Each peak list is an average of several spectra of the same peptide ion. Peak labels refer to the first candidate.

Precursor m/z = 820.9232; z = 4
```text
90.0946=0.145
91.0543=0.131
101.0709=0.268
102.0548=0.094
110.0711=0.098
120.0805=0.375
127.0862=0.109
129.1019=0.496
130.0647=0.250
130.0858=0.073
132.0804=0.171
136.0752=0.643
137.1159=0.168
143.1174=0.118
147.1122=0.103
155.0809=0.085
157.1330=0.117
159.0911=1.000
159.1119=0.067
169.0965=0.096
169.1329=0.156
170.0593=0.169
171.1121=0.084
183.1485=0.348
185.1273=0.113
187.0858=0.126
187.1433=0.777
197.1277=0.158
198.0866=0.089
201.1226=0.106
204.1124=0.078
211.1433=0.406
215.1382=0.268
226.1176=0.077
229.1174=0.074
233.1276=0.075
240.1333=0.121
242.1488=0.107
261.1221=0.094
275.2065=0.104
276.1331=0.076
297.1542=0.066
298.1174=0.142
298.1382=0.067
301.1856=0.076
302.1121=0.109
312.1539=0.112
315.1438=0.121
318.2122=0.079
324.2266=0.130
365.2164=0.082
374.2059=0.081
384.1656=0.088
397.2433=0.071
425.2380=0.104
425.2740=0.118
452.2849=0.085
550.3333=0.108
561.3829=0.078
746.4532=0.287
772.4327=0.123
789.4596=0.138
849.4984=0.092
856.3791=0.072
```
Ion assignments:
- y1, 147.1122
- y2, 275.2065
- y4, 550.3333
- y6, 746.4532
- y15^2, 849.4984
- b2, 215.1382
- y1-18, 129.1019
- y1-17, 130.0858
- y6-17^2, 365.2164
- b2-18, 197.1277
- a2, 187.1433
- int. DPV, 312.1539
- int. PLL, 324.2266
- int. YPL, 374.2059
- int. LDPV, 425.2380
- int. PLLQ, 452.2849
- Imm-Q, 101.0709
- Imm-F, 120.0805
- Imm-Y, 136.0752
- Imm-W, 159.0911
Top candidate: TLSDWD[Methylthio]GVWQSVYPLLQSGKLDPVFQKK
Conf.: 0.60
Next best: another sequence or form, 0.40

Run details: organism=Escherichia coli. Spectra were acquired by HCD fragmentation.